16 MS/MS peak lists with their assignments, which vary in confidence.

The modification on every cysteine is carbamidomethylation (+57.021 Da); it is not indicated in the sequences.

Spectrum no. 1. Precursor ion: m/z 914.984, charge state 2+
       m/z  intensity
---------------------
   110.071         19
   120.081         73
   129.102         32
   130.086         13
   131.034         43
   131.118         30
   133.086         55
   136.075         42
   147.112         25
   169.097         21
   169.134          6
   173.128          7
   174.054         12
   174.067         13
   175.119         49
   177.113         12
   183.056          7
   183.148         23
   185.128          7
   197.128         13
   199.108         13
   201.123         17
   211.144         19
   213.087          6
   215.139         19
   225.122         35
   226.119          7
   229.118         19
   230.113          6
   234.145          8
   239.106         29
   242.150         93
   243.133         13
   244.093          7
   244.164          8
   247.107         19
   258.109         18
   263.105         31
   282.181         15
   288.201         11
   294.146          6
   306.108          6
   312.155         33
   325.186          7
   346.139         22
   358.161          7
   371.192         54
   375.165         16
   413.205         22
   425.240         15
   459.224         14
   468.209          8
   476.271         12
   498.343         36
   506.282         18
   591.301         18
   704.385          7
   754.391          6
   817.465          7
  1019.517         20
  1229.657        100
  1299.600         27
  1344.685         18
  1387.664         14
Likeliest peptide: IQELDPLSDILDELSK picked at isotope +1 (0.99)
Bond coverage: 11 of 15
Stretches of unproven order: I1-Q2, P6-L7, S8-D9, E13-L14
Annotation: 129.102 (y1-H2O), 130.086 (y1-NH3), 147.112 (y1), 225.122 (b2-NH3), 234.145 (y2), 242.150 (b2), 358.161 (int(ELD)), 371.192 (b3), 413.205 (int(DPLS)), 476.271 (y4), 591.301 (y5), 704.385 (y6), 817.465 (y7), 1019.517 (y9), 1229.657 (y11), 1344.685 (y12)

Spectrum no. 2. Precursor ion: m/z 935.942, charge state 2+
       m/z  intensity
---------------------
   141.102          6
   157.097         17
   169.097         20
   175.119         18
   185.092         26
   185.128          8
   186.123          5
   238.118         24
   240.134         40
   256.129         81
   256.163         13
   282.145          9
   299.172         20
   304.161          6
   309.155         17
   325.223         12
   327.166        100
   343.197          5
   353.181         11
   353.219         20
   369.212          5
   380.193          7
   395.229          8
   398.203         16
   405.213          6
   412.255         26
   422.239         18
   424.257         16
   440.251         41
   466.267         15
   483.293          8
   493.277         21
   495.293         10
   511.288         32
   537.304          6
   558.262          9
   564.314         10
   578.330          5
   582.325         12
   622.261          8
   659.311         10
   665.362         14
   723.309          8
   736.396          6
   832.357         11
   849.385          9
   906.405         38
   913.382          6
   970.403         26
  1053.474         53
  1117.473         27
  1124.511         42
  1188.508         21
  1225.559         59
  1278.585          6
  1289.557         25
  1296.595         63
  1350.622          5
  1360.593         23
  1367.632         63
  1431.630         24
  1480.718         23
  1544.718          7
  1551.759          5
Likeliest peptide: SPAALAATAFGW(+3.99)TGNM(+15.99)ER (0.90)
Bond coverage: 14 of 17
Stretches of unproven order: S1-P2, G14-M16
Annotation: 141.102 (int(PA-CO)), 157.097 (a2), 169.097 (int(PA)), 175.119 (y1), 185.092 (b2), 185.128 (int(AL)), 238.118 (b3-H2O), 240.134 (int(PAA)), 256.129 (b3), 256.163 (int(AAL)), 299.172 (a4), 304.161 (y2), 309.155 (b4-H2O), 327.166 (b4), 353.219 (int(PAAL)), 412.255 (a5), 422.239 (b5-H2O), 424.257 (int(PAALA)), 440.251 (b5), 483.293 (a6), 493.277 (b6-H2O), 495.293 (int(PAALAA)), 511.288 (b6), 558.262 (y5-CH4SO), 564.314 (b7-H2O), 582.325 (b7), 622.261 (y5), 659.311 (y6-CH4SO), 665.362 (b8-H2O), 723.309 (y6), 736.396 (b9-H2O), 849.385 (y7-CH4SO), 906.405 (y8-CH4SO), 913.382 (y7), 970.403 (y8), 1053.474 (y9-CH4SO), 1117.473 (y9), 1124.511 (y10-CH4SO), 1188.508 (y10), 1225.559 (y11-CH4SO), 1289.557 (y11), 1296.595 (y12-CH4SO), 1360.593 (y12), 1367.632 (y13-CH4SO), 1431.630 (y13), 1480.718 (y14-CH4SO), 1544.718 (y14), 1551.759 (y15-CH4SO)

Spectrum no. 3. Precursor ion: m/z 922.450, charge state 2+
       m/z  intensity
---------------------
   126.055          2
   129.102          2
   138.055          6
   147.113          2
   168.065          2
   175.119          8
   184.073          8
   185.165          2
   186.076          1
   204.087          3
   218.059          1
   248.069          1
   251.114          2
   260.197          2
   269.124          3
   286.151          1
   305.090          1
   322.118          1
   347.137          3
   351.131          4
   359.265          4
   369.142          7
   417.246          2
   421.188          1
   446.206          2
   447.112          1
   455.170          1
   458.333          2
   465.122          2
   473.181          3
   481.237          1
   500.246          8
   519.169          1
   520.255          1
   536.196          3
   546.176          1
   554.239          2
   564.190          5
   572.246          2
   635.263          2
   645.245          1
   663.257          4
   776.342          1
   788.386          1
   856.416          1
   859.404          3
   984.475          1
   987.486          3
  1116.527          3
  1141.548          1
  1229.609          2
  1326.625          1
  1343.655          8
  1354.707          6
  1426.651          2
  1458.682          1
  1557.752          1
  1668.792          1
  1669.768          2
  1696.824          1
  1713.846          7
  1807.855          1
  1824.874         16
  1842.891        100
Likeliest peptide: ERVDNLEQANQELER picked at isotope +1 (0.99)
Bond coverage: 11 of 14
Stretches of unproven order: N10-E12, L13-E14
Annotation: 175.119 (y1), 269.124 (b2-NH3), 286.151 (b2), 417.246 (y3), 500.246 (b4), 788.386 (y6), 856.416 (b7), 984.475 (b8), 987.486 (y8), 1116.527 (y9), 1229.609 (y10), 1326.625 (y11-NH3), 1343.655 (y11), 1426.651 (b12), 1458.682 (y12), 1557.752 (y13), 1668.792 (b14), 1696.824 (y14-NH3), 1713.846 (y14), 1842.891 (p)

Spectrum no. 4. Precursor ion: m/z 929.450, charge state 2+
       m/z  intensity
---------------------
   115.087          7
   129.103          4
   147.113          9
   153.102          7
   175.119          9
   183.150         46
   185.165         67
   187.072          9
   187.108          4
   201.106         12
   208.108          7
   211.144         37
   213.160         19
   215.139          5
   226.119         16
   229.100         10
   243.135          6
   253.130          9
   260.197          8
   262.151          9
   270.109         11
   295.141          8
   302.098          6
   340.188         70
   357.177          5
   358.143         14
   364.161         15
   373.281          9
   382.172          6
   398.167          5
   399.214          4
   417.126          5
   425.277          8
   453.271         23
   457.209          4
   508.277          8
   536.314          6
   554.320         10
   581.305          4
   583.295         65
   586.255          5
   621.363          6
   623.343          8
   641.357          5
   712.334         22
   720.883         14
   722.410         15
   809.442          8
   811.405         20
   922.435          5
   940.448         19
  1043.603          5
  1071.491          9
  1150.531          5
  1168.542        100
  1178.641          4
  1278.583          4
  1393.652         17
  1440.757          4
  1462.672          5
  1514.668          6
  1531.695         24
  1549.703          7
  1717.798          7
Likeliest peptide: ADDDPGDQLEEEAVLLK picked at isotope +1 (0.80)
Annotation: 129.103 (y1-H2O), 147.113 (y1), 187.072 (b2), 260.197 (y2), 302.098 (b3), 373.281 (y3), 417.126 (b4), 720.883 (y13++), 1043.603 (y9), 1440.757 (y13)

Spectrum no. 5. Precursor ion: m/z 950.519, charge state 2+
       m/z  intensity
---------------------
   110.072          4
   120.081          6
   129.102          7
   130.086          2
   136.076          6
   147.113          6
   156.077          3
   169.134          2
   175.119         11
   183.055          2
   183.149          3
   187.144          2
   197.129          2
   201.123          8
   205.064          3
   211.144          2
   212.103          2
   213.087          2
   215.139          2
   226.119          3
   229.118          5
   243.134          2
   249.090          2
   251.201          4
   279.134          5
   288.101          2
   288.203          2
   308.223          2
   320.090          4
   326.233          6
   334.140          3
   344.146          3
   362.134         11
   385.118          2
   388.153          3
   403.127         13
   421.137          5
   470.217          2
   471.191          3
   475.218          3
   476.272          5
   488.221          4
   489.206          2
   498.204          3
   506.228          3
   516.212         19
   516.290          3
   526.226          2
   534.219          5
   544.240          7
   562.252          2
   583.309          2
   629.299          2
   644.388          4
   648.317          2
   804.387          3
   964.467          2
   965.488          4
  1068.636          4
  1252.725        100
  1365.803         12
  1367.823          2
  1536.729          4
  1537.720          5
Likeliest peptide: DGM(+15.99)TLIPSPQEVTLILR picked at isotope +1 (0.90)
Bond coverage: 7 of 16
Stretches of unproven order: D1-M3, P7-S8, P9-I15
Annotation: 175.119 (y1), 183.149 (int(IP-CO)), 187.144 (int(TL-CO)), 197.129 (int(TL-H2O)), 201.123 (int(VT)), 205.064 (int(GM(+15.99))), 211.144 (int(IP)), 215.139 (int(TL)), 226.119 (int(PQ)), 229.118 (int(EV)), 249.090 (int(M(+15.99)T)), 288.203 (y2), 320.090 (b3), 403.127 (b4-H2O), 421.137 (b4), 506.228 (a5), 516.212 (b5-H2O), 534.219 (b5), 583.309 (b6-CH4SO), 629.299 (b6-H2O), 1068.636 (y9), 1252.725 (y11), 1365.803 (y12)

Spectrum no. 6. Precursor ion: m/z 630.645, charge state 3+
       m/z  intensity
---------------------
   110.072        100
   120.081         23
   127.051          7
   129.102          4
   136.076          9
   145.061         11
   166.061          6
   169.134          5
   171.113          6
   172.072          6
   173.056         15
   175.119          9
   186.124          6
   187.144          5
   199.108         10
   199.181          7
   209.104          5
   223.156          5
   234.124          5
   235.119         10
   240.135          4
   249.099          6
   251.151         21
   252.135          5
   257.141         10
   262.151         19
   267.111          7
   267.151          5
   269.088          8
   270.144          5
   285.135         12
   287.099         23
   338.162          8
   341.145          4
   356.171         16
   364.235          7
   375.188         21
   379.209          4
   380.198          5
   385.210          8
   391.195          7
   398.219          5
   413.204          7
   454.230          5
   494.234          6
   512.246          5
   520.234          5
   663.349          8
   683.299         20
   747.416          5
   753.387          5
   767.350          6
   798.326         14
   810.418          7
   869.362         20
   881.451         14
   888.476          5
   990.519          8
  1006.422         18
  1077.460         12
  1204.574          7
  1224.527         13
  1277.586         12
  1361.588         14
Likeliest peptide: DGNVLLHEMQIQHPTAS (0.85)
Bond coverage: 6 of 16
Cleavage: one end was not made by the enzyme
Stretches of unproven order: D1-G2, V4-M9, I11-Q12, P14-S17
Annotation: 110.072 (Imm-H), 145.061 (a2), 173.056 (b2), 252.135 (int(PTA-H2O)), 269.088 (b3-H2O), 270.144 (int(PTA)), 287.099 (b3), 364.235 (int(LLH)), 375.188 (y4), 379.209 (int(IQH)), 494.234 (y5-H2O), 512.246 (y5), 753.387 (y7), 881.451 (y8)

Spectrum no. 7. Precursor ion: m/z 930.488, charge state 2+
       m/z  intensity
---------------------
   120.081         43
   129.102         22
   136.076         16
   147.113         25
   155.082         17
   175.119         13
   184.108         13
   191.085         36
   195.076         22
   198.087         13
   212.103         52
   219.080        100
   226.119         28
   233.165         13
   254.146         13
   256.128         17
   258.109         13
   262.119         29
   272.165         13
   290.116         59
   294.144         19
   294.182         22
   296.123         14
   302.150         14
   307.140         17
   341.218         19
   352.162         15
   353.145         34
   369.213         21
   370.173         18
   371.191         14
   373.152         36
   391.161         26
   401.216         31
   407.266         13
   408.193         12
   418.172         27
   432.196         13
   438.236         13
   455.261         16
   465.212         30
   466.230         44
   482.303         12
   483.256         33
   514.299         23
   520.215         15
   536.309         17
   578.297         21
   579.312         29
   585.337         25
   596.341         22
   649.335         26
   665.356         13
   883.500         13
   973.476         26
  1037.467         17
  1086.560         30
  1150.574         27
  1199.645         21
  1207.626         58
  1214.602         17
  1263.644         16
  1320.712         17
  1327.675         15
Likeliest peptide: NPTGLLLLCEVALGNM(+15.99)K picked at isotope +1 (0.90)
Bond coverage: 10 of 16
Stretches of unproven order: N1-P2, T3-G4, C9-V11, N15-M16
Annotation: 129.102 (y1-H2O), 147.113 (y1), 184.108 (a2), 195.076 (b2-NH3), 212.103 (b2), 256.128 (int(PTG)), 296.123 (b3-NH3), 341.218 (int(VALG)), 352.162 (b4-H2O), 353.145 (b4-NH3), 369.213 (int(PTGL)), 370.173 (b4), 391.161 (y3-NH3), 401.216 (y4-CH4SO), 408.193 (y3), 455.261 (a5), 465.212 (y4), 466.230 (b5-NH3), 483.256 (b5), 514.299 (y5-CH4SO), 578.297 (y5), 579.312 (b6-NH3), 585.337 (y6-CH4SO), 596.341 (b6), 649.335 (y6), 973.476 (y9-CH4SO), 1037.467 (y9), 1086.560 (y10-CH4SO), 1199.645 (y11-CH4SO), 1263.644 (y11)

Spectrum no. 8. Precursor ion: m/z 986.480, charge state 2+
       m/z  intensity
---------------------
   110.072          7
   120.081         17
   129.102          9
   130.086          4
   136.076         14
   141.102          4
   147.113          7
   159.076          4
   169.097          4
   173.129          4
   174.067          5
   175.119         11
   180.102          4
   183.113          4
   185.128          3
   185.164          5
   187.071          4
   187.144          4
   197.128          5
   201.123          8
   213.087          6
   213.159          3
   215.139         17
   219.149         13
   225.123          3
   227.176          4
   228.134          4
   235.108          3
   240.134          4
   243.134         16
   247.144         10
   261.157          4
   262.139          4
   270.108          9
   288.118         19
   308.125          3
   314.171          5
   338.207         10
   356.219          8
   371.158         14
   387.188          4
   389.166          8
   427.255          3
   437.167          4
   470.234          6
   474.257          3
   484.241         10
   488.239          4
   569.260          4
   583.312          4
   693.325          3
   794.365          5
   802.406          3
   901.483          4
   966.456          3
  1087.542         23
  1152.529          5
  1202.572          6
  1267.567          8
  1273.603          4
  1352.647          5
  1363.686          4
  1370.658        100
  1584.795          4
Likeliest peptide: ELLAYLN(+0.98)GETATCASIDK picked at isotope +2 (0.90)
Bond coverage: 9 of 17
Stretches of unproven order: E1-L2, Y5-N7, G8-E9, T10-A11, C13-I16
Annotation: 129.102 (y1-H2O), 130.086 (y1-NH3), 136.076 (Imm-Y), 147.113 (y1), 215.139 (a2), 225.123 (b2-H2O), 243.134 (b2), 262.139 (y2), 270.108 (int(GET-H2O)), 288.118 (int(GET)), 338.207 (b3-H2O), 356.219 (b3), 387.188 (int(ASID)), 427.255 (b4), 693.325 (y6), 794.365 (y7), 966.456 (y9), 1087.542 (b10-H2O), 1152.529 (y11)

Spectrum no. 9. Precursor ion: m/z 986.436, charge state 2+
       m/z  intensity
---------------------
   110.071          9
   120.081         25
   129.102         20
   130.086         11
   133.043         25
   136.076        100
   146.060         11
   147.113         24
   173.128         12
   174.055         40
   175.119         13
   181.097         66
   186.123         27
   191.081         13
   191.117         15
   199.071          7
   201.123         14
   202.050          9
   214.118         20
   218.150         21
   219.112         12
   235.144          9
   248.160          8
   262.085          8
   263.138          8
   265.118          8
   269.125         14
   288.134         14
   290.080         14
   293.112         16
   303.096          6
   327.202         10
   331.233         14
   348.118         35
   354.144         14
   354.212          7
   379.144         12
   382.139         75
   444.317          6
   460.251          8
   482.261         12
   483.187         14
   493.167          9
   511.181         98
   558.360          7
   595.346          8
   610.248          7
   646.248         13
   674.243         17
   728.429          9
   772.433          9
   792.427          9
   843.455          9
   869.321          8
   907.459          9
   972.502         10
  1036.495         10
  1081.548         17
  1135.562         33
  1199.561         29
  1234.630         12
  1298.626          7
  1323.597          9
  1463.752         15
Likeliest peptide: YW(+31.99)EYVYEDSM(+15.99)NLIAK (0.90)
Bond coverage: 12 of 14
Organism: Spodoptera frugiperda
Stretches of unproven order: Y1-W2, S9-M10
Annotation: 129.102 (y1-H2O), 130.086 (y1-NH3), 136.076 (Imm-Y), 147.113 (y1), 201.123 (y2-NH3), 218.150 (y2), 235.144 (int(YV-CO)), 262.085 (int(M(+15.99)N)), 263.138 (int(YV)), 265.118 (int(EY-CO)), 293.112 (int(EY)), 331.233 (y3), 348.118 (int(W(+31.99)E)), 354.144 (a2), 382.139 (b2), 444.317 (y4), 483.187 (a3), 493.167 (b3-H2O), 511.181 (b3), 558.360 (y5), 610.248 (int(W(+31.99)EYV)), 646.248 (a4), 674.243 (b4), 728.429 (y7-CH4SO), 792.427 (y7), 843.455 (y8-CH4SO), 907.459 (y8), 972.502 (y9-CH4SO), 1036.495 (y9), 1135.562 (y10-CH4SO), 1199.561 (y10), 1234.630 (y11-CH4SO), 1298.626 (y11)

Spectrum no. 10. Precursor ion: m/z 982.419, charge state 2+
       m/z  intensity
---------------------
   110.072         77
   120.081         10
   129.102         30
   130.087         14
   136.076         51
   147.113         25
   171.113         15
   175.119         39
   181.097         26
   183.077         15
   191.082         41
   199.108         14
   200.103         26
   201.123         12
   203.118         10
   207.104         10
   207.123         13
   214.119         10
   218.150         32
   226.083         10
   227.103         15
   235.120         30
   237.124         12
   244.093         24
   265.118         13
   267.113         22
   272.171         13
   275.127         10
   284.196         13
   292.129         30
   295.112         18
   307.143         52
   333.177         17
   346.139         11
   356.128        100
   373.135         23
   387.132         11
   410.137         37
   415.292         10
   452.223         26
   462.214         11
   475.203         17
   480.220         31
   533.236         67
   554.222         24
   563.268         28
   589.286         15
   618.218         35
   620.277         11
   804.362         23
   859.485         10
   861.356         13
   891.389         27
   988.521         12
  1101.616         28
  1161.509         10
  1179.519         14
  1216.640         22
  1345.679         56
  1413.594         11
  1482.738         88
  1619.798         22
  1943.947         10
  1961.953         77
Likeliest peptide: YQNVDYQYSNYDSFR picked at isotope +2 (0.20); alternatively MYDPDMGKVMSSGCDLR picked at isotope +2 (0.05)
Annotation under the best match: 120.081 (Imm-F), 136.076 (Imm-Y), 175.119 (y1), 292.129 (b2), 620.277 (b5), 891.389 (y14-NH3++), 1161.509 (y9-H2O), 1179.519 (y9)

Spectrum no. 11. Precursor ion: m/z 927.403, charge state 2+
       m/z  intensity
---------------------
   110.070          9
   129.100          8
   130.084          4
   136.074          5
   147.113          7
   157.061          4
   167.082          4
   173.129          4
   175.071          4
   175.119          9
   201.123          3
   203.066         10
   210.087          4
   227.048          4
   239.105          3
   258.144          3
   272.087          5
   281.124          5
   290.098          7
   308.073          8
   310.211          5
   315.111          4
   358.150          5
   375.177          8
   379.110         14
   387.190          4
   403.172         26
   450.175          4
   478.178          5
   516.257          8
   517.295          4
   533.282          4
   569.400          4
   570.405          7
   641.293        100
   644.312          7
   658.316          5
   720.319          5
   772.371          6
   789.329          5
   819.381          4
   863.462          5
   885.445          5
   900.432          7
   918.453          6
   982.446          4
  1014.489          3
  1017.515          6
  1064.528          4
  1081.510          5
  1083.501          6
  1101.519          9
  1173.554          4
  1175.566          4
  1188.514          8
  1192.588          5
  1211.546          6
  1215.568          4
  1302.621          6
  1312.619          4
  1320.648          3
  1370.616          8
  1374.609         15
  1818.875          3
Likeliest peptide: CM(+15.99)AVYQTYVNAMNDR picked at isotope +2 (0.90)
Bond coverage: 8 of 14
Stretches of unproven order: C1-M2, V9-D14
Annotation: 136.074 (Imm-Y), 175.119 (y1), 308.073 (b2), 315.111 (b3-CH4SO), 379.110 (b3), 478.178 (b4), 819.381 (y7), 982.446 (y8), 1083.501 (y9), 1211.546 (y10), 1374.609 (y11)

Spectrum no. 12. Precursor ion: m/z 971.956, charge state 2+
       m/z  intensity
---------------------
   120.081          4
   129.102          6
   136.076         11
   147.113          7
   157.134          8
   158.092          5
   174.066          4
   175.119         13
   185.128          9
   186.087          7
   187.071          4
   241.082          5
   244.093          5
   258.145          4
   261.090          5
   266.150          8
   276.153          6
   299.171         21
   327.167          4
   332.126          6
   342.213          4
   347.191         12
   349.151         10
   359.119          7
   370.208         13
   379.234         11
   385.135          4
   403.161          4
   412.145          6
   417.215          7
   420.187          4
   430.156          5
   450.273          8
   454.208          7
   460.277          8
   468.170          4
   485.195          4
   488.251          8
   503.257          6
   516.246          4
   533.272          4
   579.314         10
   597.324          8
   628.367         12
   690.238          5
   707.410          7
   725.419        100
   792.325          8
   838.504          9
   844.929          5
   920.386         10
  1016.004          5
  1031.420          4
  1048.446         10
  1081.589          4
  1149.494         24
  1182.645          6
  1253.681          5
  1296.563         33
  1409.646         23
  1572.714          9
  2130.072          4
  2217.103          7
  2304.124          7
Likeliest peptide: ALNAYLFTQQCEQAER picked at isotope +1 (0.90)
Bond coverage: 11 of 15
Stretches of unproven order: A1-L2, C11-E12, Q13-E15
Annotation: 120.081 (Imm-F), 136.076 (Imm-Y), 157.134 (a2), 158.092 (y1-NH3), 175.119 (y1), 185.128 (b2), 299.171 (b3), 342.213 (a4), 349.151 (int(NAY)), 370.208 (b4), 503.257 (y4), 516.246 (b5-NH3), 533.272 (b5), 792.325 (y6), 920.386 (y7), 1031.420 (y8-NH3), 1048.446 (y8), 1149.494 (y9), 1296.563 (y10), 1409.646 (y11), 1572.714 (y12)

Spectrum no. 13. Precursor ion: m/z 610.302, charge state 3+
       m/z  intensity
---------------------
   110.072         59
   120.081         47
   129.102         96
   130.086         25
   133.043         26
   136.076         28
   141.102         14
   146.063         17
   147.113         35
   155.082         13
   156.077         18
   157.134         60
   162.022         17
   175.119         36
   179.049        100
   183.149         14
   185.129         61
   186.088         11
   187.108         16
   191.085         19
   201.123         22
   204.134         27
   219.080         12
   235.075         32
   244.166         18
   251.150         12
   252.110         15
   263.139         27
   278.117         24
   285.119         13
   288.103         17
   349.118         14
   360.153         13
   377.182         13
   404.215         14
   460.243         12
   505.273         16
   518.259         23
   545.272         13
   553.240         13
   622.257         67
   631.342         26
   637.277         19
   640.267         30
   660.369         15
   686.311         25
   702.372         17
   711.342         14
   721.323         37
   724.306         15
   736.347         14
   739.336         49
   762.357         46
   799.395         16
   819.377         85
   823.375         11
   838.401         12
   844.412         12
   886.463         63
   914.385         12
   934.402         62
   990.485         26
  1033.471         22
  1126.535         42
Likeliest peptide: HNN(+0.98)SVSVVSSNALNAEGK picked at isotope +1 (0.80); alternatively HN(+0.98)NSVSVVSSNALNAEGK picked at isotope +1 (0.10)
Annotation under the best match: 110.072 (Imm-H), 129.102 (y1-H2O), 130.086 (y1-NH3), 147.113 (y1), 187.108 (y2-NH3), 204.134 (y2), 252.110 (b2), 360.153 (int(SSNA)), 404.215 (y4), 518.259 (y5), 545.272 (y11++), 553.240 (b5), 622.257 (b6-H2O), 631.342 (y6), 640.267 (b6), 702.372 (y7), 711.342 (a7), 721.323 (b7-H2O), 739.336 (b7), 799.395 (y8-NH3), 838.401 (b8), 990.485 (y10)

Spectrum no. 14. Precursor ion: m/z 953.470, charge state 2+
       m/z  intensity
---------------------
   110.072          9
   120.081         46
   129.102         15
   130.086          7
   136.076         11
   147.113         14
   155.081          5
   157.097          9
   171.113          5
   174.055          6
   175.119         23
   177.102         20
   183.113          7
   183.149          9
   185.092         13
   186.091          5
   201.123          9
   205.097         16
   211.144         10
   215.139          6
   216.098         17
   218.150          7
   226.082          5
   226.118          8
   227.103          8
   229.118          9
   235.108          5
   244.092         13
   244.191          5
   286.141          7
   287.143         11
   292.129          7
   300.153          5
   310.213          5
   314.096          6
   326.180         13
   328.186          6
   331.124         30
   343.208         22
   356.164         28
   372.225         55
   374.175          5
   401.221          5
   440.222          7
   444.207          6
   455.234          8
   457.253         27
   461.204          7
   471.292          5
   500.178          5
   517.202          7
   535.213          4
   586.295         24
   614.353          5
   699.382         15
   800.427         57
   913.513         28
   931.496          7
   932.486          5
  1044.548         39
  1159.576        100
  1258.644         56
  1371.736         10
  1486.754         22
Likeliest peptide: GFSP(+15.99)DLIDMITIENPAR picked at isotope +1 (0.90)
Bond coverage: 11 of 16
Stretches of unproven order: G1-F2, P4-I7, P15-A16
Annotation: 120.081 (Imm-F), 175.119 (y1), 177.102 (a2), 201.123 (int(DL-CO)), 205.097 (b2), 215.139 (int(IT)), 216.098 (int(EN-CO)), 226.082 (int(EN-H2O)), 229.118 (int(DL)), 235.108 (int(FS)), 244.092 (int(EN)), 292.129 (b3), 326.180 (y3-NH3), 343.208 (y3), 440.222 (y4-NH3), 457.253 (y4), 461.204 (int(DMIT)), 586.295 (y5), 699.382 (y6), 800.427 (y7), 913.513 (y8), 1044.548 (y9), 1159.576 (y10)

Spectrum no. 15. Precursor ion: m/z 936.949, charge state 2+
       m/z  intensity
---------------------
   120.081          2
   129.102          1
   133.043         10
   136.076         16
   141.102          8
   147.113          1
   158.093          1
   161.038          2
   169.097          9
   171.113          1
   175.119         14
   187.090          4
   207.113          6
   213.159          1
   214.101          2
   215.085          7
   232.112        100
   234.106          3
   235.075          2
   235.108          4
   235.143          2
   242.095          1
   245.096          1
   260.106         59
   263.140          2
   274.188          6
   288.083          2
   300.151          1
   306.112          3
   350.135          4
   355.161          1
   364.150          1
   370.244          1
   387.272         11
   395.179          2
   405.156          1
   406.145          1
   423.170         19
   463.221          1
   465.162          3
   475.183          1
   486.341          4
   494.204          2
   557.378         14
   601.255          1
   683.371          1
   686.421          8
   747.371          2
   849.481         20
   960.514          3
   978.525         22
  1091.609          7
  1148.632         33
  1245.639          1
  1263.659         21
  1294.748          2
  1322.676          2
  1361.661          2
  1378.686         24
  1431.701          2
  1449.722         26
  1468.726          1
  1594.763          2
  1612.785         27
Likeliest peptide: CVYADDGLEYEAVIVR picked at isotope +1 (0.99)
Bond coverage: 14 of 15
Stretches of unproven order: C1-V2
Annotation: 133.043 (a1), 136.076 (Imm-Y), 158.093 (y1-NH3), 171.113 (int(GL)), 175.119 (y1), 207.113 (int(YA-CO)), 213.159 (int(VI)), 232.112 (a2), 235.108 (int(YA)), 235.143 (int(VY-CO)), 242.095 (b2-H2O), 260.106 (b2), 263.140 (int(VY)), 274.188 (y2), 288.083 (int(DDG)), 350.135 (int(YAD)), 364.150 (int(YEA)), 370.244 (y3-NH3), 387.272 (y3), 395.179 (a3), 405.156 (b3-H2O), 423.170 (b3), 463.221 (int(GLEY)), 465.162 (int(YADD)), 486.341 (y4), 494.204 (b4), 557.378 (y5), 686.421 (y6), 849.481 (y7), 960.514 (y8-H2O), 978.525 (y8), 1091.609 (y9), 1148.632 (y10), 1245.639 (y11-H2O), 1263.659 (y11), 1361.661 (y12-NH3), 1378.686 (y12), 1431.701 (y13-H2O), 1449.722 (y13), 1594.763 (y14-H2O), 1612.785 (y14)

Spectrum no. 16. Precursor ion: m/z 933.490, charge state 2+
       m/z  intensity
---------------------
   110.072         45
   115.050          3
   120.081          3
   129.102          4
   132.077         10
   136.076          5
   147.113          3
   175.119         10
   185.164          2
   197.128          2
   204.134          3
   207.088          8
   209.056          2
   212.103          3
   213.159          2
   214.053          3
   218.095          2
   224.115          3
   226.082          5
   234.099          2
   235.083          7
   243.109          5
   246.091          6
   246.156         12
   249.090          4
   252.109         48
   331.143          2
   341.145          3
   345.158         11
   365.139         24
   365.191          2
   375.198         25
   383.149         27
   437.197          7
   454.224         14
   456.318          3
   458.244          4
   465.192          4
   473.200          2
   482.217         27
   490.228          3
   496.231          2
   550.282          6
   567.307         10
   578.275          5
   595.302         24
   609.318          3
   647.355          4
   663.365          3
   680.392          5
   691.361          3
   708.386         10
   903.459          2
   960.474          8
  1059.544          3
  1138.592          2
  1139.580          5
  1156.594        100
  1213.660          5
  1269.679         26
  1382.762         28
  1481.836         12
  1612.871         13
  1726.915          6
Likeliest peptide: HNMVLLPVGSNLVDEAR picked at isotope +2 (0.99)
Bond coverage: 13 of 16
Organism: Spodoptera frugiperda
Stretches of unproven order: S10-V13
Annotation: 110.072 (Imm-H), 175.119 (y1), 185.164 (int(VL-CO)), 197.128 (int(PV)), 213.159 (int(VL)), 218.095 (int(NM-CO)), 224.115 (a2), 234.099 (b2-H2O), 235.083 (b2-NH3), 246.091 (int(NM)), 246.156 (y2), 252.109 (b2), 345.158 (int(NMV)), 365.139 (b3-H2O), 375.198 (y3), 383.149 (b3), 454.224 (a4), 458.244 (int(NMVL)), 465.192 (b4-NH3), 473.200 (y4-NH3), 482.217 (b4), 490.228 (y4), 567.307 (a5), 578.275 (b5-NH3), 595.302 (b5), 680.392 (a6), 691.361 (b6-NH3), 708.386 (b6), 903.459 (y8), 960.474 (y9), 1059.544 (y10), 1138.592 (y11-H2O), 1156.594 (y11), 1269.679 (y12), 1382.762 (y13), 1481.836 (y14), 1612.871 (y15), 1726.915 (y16)

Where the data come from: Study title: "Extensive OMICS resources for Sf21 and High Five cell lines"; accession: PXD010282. Organisms in this study: Spodoptera frugiperda and Trichoplusia ni. Protein digestion was performed with trypsin. These are deconvoluted peaks, so an ion of higher charge, the precursor included, can appear at its 1+ m/z.